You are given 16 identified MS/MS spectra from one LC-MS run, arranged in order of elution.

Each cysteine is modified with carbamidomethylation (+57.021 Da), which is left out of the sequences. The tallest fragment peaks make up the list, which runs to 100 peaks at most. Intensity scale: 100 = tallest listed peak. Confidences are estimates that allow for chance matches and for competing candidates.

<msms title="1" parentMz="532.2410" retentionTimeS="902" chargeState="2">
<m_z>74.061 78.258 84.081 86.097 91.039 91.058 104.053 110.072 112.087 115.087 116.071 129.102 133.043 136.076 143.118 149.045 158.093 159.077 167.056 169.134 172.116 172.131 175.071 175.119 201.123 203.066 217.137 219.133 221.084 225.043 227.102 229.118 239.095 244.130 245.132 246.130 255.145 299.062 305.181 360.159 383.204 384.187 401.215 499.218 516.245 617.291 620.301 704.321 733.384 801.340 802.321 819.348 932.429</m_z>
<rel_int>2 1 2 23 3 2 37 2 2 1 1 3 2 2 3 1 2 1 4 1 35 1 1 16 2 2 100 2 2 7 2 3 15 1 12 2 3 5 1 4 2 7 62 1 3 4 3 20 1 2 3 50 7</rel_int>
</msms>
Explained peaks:
ion	m/z
y1	175.119
y3	401.215
y4	516.245
y5	617.291
y6	704.321
y7	819.348
y8	932.429
b2	245.132
b3	360.159
y1-NH3	158.093
y3-H2O	383.204
y3-NH3	384.187
y4-NH3	499.218
y7-H2O	801.340
y7-NH3	802.321
a2	217.137
internal-DS-CO	175.071
internal-ID-CO	201.123
internal-DS	203.066
internal-PE	227.102
internal-ID	229.118
T immonium	74.061
L/I immonium	86.097
M immonium	104.053
R-NH3 immonium	112.087
Peptide: MIDSTDPER [high]

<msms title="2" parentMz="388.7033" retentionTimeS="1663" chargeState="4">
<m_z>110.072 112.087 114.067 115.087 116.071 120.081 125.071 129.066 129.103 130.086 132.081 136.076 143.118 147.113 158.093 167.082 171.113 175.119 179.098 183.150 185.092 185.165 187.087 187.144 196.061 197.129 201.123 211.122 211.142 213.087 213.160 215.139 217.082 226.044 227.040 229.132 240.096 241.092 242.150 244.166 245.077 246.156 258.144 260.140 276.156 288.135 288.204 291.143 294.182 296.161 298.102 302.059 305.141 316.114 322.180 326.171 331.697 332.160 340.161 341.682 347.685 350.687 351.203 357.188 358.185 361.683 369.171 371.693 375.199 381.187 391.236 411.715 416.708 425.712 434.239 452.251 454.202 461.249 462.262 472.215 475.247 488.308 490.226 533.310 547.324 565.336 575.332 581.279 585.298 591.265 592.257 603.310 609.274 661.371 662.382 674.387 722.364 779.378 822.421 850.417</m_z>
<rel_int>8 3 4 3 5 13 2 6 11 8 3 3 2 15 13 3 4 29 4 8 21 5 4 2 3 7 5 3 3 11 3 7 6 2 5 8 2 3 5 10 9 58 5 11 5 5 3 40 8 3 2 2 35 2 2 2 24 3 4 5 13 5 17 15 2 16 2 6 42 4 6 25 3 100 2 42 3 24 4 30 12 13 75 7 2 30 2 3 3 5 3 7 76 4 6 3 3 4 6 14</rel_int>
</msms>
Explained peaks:
ion	m/z
y1	175.119
y2	246.156
y3	375.199
y4	490.226
y5	603.310
b3	357.188
b3^2	179.098
b4	472.215
b5	609.274
b5^2	305.141
b6	722.364
b6^2	361.683
b7	779.378
b8	850.417
b8^2	425.712
b9^2	475.247
y1-NH3	158.093
y2-NH3	229.132
y5-H2O	585.298
b2-NH3	211.122
b3-NH3	340.161
b4-H2O	454.202
b5-H2O	591.265
b7-H2O^2	381.187
b8-H2O^2	416.708
a5	581.279
a8	822.421
internal-GA	129.066
internal-IG-CO	143.118
internal-IG	171.113
internal-VL-CO	185.165
internal-VL	213.160
internal-ED-CO	217.082
internal-IGA	242.150
internal-ED	245.077
internal-DEA-H2O	298.102
internal-DEA	316.114
H immonium	110.072
R-NH3 immonium	112.087
Peptide: AREDHIGAVLDEAR [high]

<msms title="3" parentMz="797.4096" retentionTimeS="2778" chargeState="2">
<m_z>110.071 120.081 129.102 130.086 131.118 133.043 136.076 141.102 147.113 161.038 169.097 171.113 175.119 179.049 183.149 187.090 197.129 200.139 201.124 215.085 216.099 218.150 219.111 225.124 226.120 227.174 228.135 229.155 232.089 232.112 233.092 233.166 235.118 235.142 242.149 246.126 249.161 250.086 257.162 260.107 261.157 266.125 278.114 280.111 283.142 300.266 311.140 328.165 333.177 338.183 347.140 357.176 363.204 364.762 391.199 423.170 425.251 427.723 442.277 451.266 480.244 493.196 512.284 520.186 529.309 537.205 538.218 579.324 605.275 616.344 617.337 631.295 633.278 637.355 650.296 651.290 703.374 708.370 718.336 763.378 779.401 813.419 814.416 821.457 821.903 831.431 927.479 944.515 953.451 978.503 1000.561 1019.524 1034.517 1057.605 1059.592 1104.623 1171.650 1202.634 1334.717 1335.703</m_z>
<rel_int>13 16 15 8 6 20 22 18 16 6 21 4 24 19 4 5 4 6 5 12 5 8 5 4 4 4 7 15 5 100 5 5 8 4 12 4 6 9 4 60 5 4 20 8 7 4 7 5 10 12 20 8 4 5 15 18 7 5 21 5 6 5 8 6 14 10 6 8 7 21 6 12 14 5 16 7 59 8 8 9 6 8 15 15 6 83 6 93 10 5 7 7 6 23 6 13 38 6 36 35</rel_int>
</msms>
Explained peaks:
ion	m/z
y1	175.119
y4	442.277
y5	529.309
y6	616.344
y7	703.374
y8	831.431
y9	944.515
y10	1057.605
y11	1171.650
y12	1334.717
b2	260.107
b3	423.170
b5	650.296
b6	763.378
y2-NH3	257.162
y4-NH3	425.251
y5-NH3	512.284
y8-H2O	813.419
b4-NH3	520.186
a1	133.043
a2	232.112
internal-PA-CO	141.102
internal-PA	169.097
internal-AV	171.113
internal-NL-CO	200.139
internal-QS	216.099
internal-LL	227.174
internal-NL	228.135
internal-LQ	242.149
internal-YN	278.114
internal-YNL	391.199
Y immonium	136.076
Peptide: CVYNLLQSSSPAVR [high]

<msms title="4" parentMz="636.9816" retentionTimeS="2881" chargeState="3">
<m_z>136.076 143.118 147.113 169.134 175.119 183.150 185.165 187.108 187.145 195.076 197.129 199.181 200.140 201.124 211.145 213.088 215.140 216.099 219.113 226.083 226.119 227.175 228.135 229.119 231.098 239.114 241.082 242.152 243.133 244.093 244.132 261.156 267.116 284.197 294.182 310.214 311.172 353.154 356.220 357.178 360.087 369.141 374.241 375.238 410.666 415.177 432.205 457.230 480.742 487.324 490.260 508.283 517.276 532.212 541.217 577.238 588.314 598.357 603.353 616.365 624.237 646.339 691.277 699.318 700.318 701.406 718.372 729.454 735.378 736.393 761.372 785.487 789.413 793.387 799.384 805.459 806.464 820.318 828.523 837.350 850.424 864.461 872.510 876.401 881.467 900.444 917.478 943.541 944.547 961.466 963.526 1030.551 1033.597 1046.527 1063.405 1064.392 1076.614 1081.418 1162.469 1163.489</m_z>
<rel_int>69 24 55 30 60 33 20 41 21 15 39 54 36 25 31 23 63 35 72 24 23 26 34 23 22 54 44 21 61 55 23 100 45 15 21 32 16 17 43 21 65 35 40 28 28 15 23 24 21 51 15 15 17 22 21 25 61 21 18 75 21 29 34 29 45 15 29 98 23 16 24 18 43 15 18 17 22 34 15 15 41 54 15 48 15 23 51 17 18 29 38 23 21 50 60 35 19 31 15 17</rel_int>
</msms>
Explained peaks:
ion	m/z
y1	147.113
y2	261.156
y3	374.241
y4	487.324
y5	616.365
y6	729.454
y7	828.523
y8	943.541
b9	1081.418
b9^2	541.217
y2-NH3	244.132
y5-H2O	598.357
y6-H2O^2	356.220
b2-H2O	241.082
b3-H2O	369.141
b5-H2O	577.238
b6-H2O	691.277
b7-H2O	820.318
b7-H2O^2	410.666
b9-H2O	1063.405
b9-NH3	1064.392
b9-H2O^2	532.212
b10-H2O	1162.469
a2	231.098
internal-DVLE	457.230
y8 iso1	944.547
Peptide: EEQAHNEQDVLELINK [high]
Likely also present: NELQADIDSLR [z=2] - y1 175.119, b2 244.093, b3 357.178, y4 490.260, y6 718.372, y7 789.413, y9 1030.551

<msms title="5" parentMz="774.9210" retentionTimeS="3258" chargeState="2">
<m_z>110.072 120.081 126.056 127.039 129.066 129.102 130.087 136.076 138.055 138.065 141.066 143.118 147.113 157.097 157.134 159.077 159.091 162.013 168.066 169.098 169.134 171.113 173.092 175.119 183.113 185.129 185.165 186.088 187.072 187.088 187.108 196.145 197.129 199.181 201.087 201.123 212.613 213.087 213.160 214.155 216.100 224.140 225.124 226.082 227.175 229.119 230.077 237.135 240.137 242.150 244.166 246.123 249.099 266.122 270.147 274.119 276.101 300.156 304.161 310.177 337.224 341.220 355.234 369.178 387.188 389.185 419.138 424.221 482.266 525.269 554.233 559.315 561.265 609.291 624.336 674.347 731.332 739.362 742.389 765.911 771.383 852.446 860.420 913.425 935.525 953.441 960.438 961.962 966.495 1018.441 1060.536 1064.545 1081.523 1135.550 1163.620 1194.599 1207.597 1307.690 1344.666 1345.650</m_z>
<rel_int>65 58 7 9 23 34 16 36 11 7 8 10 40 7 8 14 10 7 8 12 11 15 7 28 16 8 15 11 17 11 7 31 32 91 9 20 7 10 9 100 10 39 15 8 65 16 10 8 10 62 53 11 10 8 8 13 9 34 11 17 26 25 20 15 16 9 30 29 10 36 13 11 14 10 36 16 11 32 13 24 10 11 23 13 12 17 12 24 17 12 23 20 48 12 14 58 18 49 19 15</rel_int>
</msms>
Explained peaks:
ion	m/z
y1	147.113
y2	310.177
y4	424.221
y5	525.269
y6	624.336
y7	739.362
y8	852.446
y9	966.495
y10	1081.523
y11	1194.599
y12	1307.690
b2	242.150
b3	355.234
y1-H2O	129.102
y1-NH3	130.087
b2-H2O	224.140
b2-NH3	225.124
b3-H2O	337.224
a2	214.155
precursor-H2O^2	765.911
internal-TGG	216.100
Y immonium	136.076
Peptide: QIIIDNLDVTGGYK [high]

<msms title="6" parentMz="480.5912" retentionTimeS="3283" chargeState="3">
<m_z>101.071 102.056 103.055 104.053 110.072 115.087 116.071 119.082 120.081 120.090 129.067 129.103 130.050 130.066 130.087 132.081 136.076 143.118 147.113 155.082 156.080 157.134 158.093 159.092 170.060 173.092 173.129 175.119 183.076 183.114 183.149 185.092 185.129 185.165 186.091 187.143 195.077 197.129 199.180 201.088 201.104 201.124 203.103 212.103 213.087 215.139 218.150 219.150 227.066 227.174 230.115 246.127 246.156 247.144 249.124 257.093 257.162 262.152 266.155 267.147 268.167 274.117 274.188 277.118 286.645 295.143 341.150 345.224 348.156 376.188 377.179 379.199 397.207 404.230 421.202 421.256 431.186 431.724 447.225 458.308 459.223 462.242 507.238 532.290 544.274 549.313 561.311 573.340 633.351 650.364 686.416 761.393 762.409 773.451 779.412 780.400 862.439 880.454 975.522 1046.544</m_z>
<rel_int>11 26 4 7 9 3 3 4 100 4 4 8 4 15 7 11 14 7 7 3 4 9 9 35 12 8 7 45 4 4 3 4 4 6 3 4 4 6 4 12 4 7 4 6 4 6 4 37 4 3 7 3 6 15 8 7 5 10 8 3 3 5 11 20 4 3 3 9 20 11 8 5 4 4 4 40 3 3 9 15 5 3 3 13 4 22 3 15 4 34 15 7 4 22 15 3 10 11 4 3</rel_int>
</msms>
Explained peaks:
ion	m/z
y1	175.119
y2	274.188
y3	421.256
y4	549.313
y5	650.364
y6	779.412
y7	880.454
b2	247.144
b3	376.188
b4	447.225
y1-NH3	158.093
y2-NH3	257.162
y3-NH3	404.230
y4-NH3	532.290
y6-H2O	761.393
y7-H2O	862.439
y7-H2O^2	431.724
y8-H2O	975.522
a2	219.150
internal-AL-CO	157.134
internal-EA-CO	173.092
internal-EA-H2O	183.076
internal-AL	185.129
internal-LT-CO	187.143
internal-LT-H2O	197.129
internal-EA	201.088
internal-TQ-H2O	212.103
internal-LT	215.139
internal-TQ	230.115
internal-FE-CO	249.124
internal-FE	277.118
internal-FEA	348.156
Q immonium	101.071
E immonium	102.056
F immonium	120.081
Peptide: VFEALTETQFVR [high]
Likely also present: WSLDLVAR [z=2] - y2 246.156, b2 274.117, y3 345.224, y4 458.308, y5 573.340, y7 773.451

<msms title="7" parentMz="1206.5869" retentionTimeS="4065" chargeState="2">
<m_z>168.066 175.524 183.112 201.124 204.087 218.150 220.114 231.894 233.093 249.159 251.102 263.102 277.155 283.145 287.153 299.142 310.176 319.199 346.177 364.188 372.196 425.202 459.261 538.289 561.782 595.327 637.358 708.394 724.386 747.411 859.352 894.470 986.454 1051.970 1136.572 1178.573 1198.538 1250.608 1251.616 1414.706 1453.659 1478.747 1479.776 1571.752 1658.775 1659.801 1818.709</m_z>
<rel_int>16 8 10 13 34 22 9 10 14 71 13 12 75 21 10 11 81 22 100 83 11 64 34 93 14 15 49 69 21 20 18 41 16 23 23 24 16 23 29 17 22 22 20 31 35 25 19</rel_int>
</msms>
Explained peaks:
ion	m/z
y2	310.176
y3	425.202
y4	538.289
y5	637.358
y6	708.394
y7	894.470
y9	1136.572
y10	1250.608
y13	1571.752
y14	1658.775
b2	277.155
b3	364.188
b3-H2O	346.177
b4-H2O	459.261
a2	249.159
internal-SL-H2O	183.112
internal-SL	201.124
internal-YS-H2O	233.093
internal-YS	251.102
y10 iso1	1251.616
Peptide: LYSLYNSGTYNNQWAVLDYK [high]

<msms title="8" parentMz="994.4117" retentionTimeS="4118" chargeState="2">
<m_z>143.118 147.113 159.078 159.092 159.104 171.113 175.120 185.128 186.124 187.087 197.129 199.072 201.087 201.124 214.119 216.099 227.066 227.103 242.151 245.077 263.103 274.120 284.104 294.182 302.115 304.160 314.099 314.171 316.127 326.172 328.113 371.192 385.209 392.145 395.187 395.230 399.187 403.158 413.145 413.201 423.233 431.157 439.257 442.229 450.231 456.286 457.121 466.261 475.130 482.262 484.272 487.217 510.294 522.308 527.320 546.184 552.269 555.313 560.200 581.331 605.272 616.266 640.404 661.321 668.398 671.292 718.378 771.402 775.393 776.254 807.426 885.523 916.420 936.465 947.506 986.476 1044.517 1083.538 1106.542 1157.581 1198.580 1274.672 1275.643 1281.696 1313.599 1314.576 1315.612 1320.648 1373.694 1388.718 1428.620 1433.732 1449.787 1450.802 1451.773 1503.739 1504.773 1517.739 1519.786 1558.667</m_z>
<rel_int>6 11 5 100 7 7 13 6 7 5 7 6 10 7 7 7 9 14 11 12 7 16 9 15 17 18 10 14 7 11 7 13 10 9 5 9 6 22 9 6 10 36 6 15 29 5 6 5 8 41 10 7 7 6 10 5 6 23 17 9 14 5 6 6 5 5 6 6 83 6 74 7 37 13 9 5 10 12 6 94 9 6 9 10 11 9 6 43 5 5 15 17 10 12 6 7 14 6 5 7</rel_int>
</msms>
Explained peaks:
ion	m/z
y1	147.113
y2	294.182
y3	395.230
y4	482.262
y5	581.331
y7	807.426
y8	936.465
y9	1083.538
y11	1313.599
y12	1428.620
b2	245.077
b3	431.157
b4	560.200
b2-H2O	227.066
b3-H2O	413.145
a3	403.158
internal-PEV	326.172
internal-DFE	392.145
internal-PEVS	413.201
internal-EDDD	475.130
internal-DWED	546.184
internal-PEVSTF	661.321
W immonium	159.092
Peptide: [+42.0106]-SDWEDDDFEPEVSTFK [high]
Likely also present: GIAELAIYPAVDPLDSTSR [z=2] - b2 171.113, y1 175.120, b3 242.151, b4 371.192, y4 450.231, b6 555.313, b7 668.398, y7 775.393, y11 1157.581, y12 1320.648, y13 1433.732, y14 1504.773

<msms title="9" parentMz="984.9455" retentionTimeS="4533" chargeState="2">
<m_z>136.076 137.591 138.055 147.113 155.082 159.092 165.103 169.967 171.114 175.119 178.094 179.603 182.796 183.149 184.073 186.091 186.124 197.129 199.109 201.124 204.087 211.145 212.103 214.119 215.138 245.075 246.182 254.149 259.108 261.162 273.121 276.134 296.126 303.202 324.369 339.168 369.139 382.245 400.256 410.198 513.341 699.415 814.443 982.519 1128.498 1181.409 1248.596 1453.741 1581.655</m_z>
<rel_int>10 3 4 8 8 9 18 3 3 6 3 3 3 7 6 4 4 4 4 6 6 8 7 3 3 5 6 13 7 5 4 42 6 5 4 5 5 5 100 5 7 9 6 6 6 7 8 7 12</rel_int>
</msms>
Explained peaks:
ion	m/z
y1	147.113
y2	246.182
y3	303.202
y4	400.256
y5	513.341
y6	699.415
y7	814.443
y11	1248.596
b2	276.134
y4-H2O	382.245
b2-NH3	259.108
internal-PG	155.082
internal-IP-CO	183.149
internal-IP	211.145
internal-PGV	254.149
W immonium	159.092
Peptide: FQLDGCGDDFDWIPGVK [high]

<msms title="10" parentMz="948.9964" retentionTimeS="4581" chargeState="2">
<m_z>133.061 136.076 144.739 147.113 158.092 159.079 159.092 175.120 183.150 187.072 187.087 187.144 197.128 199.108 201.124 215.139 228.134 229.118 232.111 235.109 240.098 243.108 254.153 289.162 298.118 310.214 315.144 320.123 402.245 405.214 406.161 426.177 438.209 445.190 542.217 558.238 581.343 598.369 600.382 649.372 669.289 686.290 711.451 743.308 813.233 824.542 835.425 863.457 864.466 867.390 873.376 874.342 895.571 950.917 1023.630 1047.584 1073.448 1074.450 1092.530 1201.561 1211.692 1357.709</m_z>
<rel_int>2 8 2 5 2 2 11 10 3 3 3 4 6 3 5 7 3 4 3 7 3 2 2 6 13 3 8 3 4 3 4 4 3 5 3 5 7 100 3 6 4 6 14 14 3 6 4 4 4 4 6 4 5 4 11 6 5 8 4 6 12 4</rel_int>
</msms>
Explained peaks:
ion	m/z
y1	175.120
y2	289.162
y3	402.245
y5	598.369
y6	711.451
y7	824.542
y8	895.571
y9	1023.630
y11	1211.692
b4	558.238
b5	686.290
b6	743.308
b7	874.342
b9	1073.448
y1-NH3	158.092
y5-NH3	581.343
b2-H2O	298.118
b3-H2O	426.177
internal-PV	197.128
internal-IN	228.134
internal-QN	243.108
internal-IPV	310.214
internal-WQ	315.144
internal-QGMQ	445.190
W immonium	159.092
Peptide: [+42.0106]-SWQNQGMQALIPVINR [high]

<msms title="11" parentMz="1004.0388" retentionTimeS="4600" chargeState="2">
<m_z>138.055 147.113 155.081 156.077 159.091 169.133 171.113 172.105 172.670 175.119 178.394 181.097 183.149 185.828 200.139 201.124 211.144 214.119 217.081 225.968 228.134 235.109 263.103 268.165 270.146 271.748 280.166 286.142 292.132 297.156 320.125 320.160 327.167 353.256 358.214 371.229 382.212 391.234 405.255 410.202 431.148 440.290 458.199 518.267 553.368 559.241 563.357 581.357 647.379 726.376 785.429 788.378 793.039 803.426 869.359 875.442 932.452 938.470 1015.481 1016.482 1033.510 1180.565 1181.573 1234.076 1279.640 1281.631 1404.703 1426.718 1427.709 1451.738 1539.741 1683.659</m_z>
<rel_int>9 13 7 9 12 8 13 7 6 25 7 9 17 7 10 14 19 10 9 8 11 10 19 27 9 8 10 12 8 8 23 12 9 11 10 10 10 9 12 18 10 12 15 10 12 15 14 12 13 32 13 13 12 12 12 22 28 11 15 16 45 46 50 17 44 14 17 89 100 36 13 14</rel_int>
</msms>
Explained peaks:
ion	m/z
y1	175.119
y5	518.267
y9	875.442
y10	932.452
y11	1033.510
y12	1180.565
y13	1279.640
y14	1426.718
b2	201.124
b6	581.357
y11-H2O	1015.481
y11-NH3	1016.482
b6-H2O	563.357
a6	553.368
internal-LGP	268.165
y12 iso1	1181.573
Peptide: SLGPLIFVFTGSGNVSQGAR [fairly high]

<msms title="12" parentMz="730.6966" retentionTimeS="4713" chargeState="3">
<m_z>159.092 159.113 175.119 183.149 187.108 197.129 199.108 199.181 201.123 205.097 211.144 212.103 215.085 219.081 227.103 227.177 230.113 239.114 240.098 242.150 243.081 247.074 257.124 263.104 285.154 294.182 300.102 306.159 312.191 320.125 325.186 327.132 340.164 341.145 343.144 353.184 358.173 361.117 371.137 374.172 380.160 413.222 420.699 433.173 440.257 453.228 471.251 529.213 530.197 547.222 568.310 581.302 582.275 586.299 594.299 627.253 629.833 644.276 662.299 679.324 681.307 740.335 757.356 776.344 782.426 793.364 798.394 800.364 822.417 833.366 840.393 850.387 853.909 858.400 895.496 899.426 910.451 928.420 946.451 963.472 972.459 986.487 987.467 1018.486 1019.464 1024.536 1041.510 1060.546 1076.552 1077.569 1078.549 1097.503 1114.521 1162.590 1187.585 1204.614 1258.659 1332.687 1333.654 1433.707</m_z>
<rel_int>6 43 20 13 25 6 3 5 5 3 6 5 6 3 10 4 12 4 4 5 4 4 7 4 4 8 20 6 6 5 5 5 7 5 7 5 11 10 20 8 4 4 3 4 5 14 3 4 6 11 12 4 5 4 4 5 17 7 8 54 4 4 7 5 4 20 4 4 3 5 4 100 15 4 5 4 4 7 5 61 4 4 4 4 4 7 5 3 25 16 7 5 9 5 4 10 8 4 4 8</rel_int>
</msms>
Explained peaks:
ion	m/z
y1	175.119
y2	306.159
y3	453.228
y4	582.275
y5	679.324
y5^2	340.164
y6	793.364
y7	850.387
y8	963.472
y9	1076.552
y10	1204.614
y11	1332.687
y12	1433.707
y14^2	822.417
b2	187.108
b4	433.173
b5	547.222
b6	644.276
b7	757.356
b8	858.400
b10	1114.521
y5-NH3	662.299
y6-NH3	776.344
y7-NH3	833.366
y8-NH3	946.451
y10-NH3	1187.585
y10-NH3^2	594.299
b5-H2O	529.213
b5-NH3	530.197
b6-NH3	627.253
b7-NH3	740.335
b8-H2O	840.393
b10-NH3	1097.503
a2	159.113
internal-PI-CO	183.149
internal-PE-CO	199.108
internal-LL-CO	199.181
internal-PI	211.144
internal-NP	212.103
internal-MD-CO	219.081
internal-PE	227.103
internal-LL	227.177
internal-TQ	230.113
internal-QL	242.150
internal-MD	247.074
internal-QQ	257.124
internal-LGN	285.154
internal-PIT-H2O	294.182
internal-PIT	312.191
internal-NPI	325.186
internal-DNP	327.132
internal-NPE	341.145
internal-TQQ	358.173
internal-MDN	361.117
internal-PEF	374.172
internal-PITQQ	568.310
Peptide: SVMDNPITQQLLGNPEFMR [high]

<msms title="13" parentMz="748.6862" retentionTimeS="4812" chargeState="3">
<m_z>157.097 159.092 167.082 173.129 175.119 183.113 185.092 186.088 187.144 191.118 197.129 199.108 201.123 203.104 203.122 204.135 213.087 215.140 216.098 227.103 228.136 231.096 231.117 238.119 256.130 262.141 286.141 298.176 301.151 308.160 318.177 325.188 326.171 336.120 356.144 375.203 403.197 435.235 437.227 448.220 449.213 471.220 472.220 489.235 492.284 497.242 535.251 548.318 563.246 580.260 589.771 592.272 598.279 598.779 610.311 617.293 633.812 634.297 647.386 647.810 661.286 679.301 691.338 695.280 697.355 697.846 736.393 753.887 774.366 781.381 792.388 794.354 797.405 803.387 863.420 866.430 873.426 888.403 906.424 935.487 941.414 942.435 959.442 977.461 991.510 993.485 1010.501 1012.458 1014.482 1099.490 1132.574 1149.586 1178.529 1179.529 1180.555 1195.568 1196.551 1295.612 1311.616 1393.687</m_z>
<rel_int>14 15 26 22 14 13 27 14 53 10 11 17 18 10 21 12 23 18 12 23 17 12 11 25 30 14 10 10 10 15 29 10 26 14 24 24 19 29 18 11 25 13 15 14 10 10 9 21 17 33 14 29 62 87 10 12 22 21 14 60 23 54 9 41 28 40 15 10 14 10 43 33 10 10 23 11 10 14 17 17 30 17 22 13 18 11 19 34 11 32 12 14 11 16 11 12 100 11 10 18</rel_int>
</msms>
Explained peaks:
ion	m/z
y2	204.135
y3	318.177
y4	449.213
y5	580.260
y6	695.280
y7	794.354
y8	941.414
y8^2	471.220
y9	1012.458
y10	1099.490
y11	1196.551
y11^2	598.779
y12^2	634.297
b2	231.096
b6	679.301
b7	792.388
b8	906.424
b9	977.461
y3-NH3	301.151
y11-H2O	1178.529
y11-NH3	1179.529
y11-H2O^2	589.771
y16-NH3^2	803.387
y18-NH3^2	942.435
b2-H2O	213.087
b3-H2O	326.171
b4-H2O	489.235
b6-H2O	661.286
b7-H2O	774.366
b8-H2O	888.403
b9-H2O	959.442
a2	203.104
internal-PS-CO	157.097
internal-PS-H2O	167.082
internal-PS	185.092
internal-NA	186.088
internal-TI-CO	187.144
internal-TI-H2O	197.129
internal-TI	215.140
internal-LN	228.136
internal-APS-H2O	238.119
internal-APS	256.130
internal-DGL	286.141
internal-YDG	336.120
internal-PSAF	403.197
internal-PSAFVD	617.293
Peptide: ETIYDGLNAAPSAFVDMMNGK [high]

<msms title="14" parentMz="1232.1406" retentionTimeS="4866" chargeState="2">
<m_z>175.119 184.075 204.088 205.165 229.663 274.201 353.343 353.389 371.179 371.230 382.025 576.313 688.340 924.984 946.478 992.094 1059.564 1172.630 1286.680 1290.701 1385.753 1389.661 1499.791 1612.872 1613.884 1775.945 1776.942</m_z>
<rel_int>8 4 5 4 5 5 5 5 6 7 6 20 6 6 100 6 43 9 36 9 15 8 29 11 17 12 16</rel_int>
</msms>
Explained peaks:
ion	m/z
y1	175.119
y6	576.313
y9	946.478
y10	1059.564
y11	1172.630
y12	1286.680
y13	1385.753
y14	1499.791
y15	1612.872
y16	1775.945
b7	688.340
b4-H2O	371.179
y15 iso1	1613.884
y16 iso1	1776.942
Peptide: VMSALGEYLNVNILPCIGGTSVR [fairly high]

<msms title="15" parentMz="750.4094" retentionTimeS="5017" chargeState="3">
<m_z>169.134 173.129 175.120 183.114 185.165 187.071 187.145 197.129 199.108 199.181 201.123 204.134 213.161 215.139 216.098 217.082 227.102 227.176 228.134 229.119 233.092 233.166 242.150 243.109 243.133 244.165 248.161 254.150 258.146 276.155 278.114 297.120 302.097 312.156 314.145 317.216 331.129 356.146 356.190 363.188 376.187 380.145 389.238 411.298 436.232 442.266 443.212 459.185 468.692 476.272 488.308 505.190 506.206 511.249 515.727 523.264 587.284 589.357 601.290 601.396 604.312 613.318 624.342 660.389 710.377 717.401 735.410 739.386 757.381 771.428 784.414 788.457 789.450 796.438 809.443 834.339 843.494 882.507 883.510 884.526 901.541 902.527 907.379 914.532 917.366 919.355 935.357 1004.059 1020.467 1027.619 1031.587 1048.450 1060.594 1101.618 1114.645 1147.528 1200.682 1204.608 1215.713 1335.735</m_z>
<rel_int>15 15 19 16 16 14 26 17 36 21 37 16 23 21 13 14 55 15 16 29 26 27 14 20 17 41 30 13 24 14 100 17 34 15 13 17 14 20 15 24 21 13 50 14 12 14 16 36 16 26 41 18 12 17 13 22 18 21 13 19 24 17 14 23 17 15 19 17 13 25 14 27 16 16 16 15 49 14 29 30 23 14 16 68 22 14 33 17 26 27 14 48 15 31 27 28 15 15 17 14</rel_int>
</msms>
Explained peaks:
ion	m/z
y2	276.155
y3	389.238
y4	488.308
y5	601.396
y7	843.494
y8	914.532
y9	1027.619
y10	1114.645
y11	1215.713
b2	278.114
b6	604.312
b7	717.401
y2-H2O	258.146
b6-NH3	587.284
internal-IGG	228.134
internal-ANQ	314.145
Peptide: YNIGGVLSETTSLANQIVLEK [high]
Likely also present: MREECQTLVAELQALLDTK [z=3] - y2 248.161, y3 363.188, y4 476.272, y5 589.357, y6 660.389, y7 788.457, y8 901.541, b8 1048.450, y10 1101.618, b9 1147.528, y11 1200.682

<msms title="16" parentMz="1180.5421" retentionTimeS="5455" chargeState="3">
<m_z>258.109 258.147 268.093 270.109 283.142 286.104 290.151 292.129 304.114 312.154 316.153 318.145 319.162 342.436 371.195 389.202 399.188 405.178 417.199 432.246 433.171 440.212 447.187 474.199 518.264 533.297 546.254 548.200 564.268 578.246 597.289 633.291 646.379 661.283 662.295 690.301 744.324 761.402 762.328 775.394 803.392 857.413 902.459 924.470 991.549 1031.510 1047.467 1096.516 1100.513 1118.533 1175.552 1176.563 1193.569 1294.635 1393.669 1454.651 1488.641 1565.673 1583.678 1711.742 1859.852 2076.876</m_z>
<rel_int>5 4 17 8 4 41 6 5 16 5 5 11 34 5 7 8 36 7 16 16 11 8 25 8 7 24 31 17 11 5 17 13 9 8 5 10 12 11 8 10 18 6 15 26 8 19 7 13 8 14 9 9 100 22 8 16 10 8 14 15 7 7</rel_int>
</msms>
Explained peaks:
ion	m/z
y3	319.162
y4	432.246
y5	533.297
y6	646.379
y7	761.402
y8	924.470
y10	1096.516
y11	1193.569
y11^2	597.289
y13	1454.651
y14	1583.678
y16	1711.742
b3	304.114
b4	417.199
b5	564.268
y5-H2O^2	258.147
y11-H2O	1175.552
y14-H2O	1565.673
b3-H2O	286.104
b4-H2O	399.188
b5-H2O	546.254
a4	389.202
internal-GAE	258.109
internal-PGD	270.109
internal-SFG	292.129
internal-EVS	316.153
internal-PGY	318.145
internal-FGAE	405.178
internal-PGDY	433.171
internal-PGYE	447.187
internal-PGDYD	548.200
internal-PGYEVS	633.291
internal-PGDYDL	661.283
y11-H2O iso1	1176.563
Peptide: DTSLFPGYEVSGIVESFGAECTPGDYDLTIGDK [fairly high]

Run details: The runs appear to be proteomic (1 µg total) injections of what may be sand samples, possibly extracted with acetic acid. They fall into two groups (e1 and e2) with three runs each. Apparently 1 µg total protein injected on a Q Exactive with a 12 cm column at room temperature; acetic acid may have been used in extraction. Protein cleavage by trypsin. The peptide ions were fragmented by HCD.